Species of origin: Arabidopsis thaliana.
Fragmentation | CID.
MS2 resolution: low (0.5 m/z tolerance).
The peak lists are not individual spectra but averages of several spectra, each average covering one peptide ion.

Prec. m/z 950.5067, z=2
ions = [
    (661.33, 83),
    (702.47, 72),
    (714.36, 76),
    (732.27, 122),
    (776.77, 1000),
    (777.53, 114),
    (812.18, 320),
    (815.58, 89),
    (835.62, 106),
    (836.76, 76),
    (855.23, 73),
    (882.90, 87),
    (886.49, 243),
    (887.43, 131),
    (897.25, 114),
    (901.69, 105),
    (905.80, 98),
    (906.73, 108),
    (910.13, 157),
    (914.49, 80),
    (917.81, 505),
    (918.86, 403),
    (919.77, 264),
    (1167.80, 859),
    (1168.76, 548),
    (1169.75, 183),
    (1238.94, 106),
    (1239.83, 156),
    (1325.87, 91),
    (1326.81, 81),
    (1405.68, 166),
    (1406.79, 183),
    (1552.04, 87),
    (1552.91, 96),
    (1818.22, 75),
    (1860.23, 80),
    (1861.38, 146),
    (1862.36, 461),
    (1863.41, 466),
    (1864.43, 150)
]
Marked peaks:
mz,ion
661.33,b6
714.36,b7-H2O
732.27,b7
776.77,y15++
1239.83,y12
1552.91,y15
ID: LYAPESAPALALN(+0.98)AQIEK
Conf.: 50%
Other possibilities: LYAPESAPALALNAQ(+0.98)IEK - 35%
Species: Arabidopsis thaliana